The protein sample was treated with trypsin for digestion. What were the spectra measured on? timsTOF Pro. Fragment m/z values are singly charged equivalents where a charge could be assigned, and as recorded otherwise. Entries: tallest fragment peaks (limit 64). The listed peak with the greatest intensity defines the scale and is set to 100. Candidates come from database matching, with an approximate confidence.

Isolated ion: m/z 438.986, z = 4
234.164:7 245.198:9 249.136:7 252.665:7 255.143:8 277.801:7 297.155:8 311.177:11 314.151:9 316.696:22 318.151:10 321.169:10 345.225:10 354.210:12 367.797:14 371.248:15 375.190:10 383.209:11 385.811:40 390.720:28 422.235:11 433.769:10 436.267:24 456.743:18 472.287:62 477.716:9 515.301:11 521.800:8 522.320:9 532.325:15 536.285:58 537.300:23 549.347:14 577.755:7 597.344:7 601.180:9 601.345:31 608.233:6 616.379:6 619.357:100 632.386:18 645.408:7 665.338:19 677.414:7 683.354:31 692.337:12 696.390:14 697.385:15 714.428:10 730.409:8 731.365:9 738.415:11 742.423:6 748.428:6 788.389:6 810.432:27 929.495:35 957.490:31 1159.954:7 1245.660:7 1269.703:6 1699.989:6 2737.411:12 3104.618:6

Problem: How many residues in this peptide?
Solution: 14 residues.

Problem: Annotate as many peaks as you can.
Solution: 249.136 [b2-NH3] | 436.267 [b4] | 472.287 [y4-CH4SO] | 532.325 [b5-NH3] | 536.285 [y4] | 549.347 [b5] | 619.357 [y5-CH4SO] | 632.386 [b6-CH4SO] | 665.338 [y5-H2O] | 683.354 [y5] | 696.390 [b6] | 810.432 [b7] | 957.490 [b8]

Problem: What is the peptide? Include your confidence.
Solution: KHAVLM[Oxidation]NFLFTM[Oxidation]LR
Confidence: 0.99